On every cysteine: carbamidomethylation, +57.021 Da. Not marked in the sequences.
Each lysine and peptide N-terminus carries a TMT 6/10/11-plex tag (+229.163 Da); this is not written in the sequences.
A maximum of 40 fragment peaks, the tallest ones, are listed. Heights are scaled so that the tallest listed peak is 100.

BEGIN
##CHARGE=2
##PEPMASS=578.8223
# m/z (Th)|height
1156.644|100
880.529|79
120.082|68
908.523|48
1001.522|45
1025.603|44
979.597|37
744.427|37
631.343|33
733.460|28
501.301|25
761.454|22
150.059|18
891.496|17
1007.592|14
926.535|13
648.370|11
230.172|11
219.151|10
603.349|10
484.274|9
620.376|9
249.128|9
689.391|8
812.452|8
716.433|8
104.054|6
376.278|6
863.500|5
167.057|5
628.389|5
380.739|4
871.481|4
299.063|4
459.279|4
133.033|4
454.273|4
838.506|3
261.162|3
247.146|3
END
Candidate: DRFLFVM - 0.99
Molecular formula: C52[13C]4H86N11[15N]O12S
Precursor error: -1.1 ppm
Matched intensity: 78%
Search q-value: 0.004
Neutral mass: 1155.630 Da
Peak labels:
m/z 150.059: y1
m/z 249.128: y2
m/z 812.452: y6
m/z 501.301: b2
m/z 648.370: b3
m/z 761.454: b4
m/z 908.523: b5
m/z 1007.592: b6
m/z 484.274: b2-NH3
m/z 631.343: b3-NH3
m/z 744.427: b4-NH3
m/z 891.496: b5-NH3
m/z 620.376: a3
m/z 733.460: a4
m/z 880.529: a5
m/z 979.597: a6
m/z 1156.644: p
m/z 219.151: int. FV-CO
m/z 247.146: int. FV
m/z 261.162: int. FL
m/z 104.054: M immonium
m/z 120.082: F immonium
m/z 230.172: whole tag

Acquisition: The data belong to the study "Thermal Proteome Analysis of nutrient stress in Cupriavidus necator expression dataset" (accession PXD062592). In terms of species, the sample is from Cupriavidus necator H16. Experimental condition: strain: H16; material: cells. Proteolytic enzyme: trypsin. The mass spectrometer used for acquisition was Q Exactive. Processing: isotope clusters collapsed and converted to charge 1; other peaks left as measured.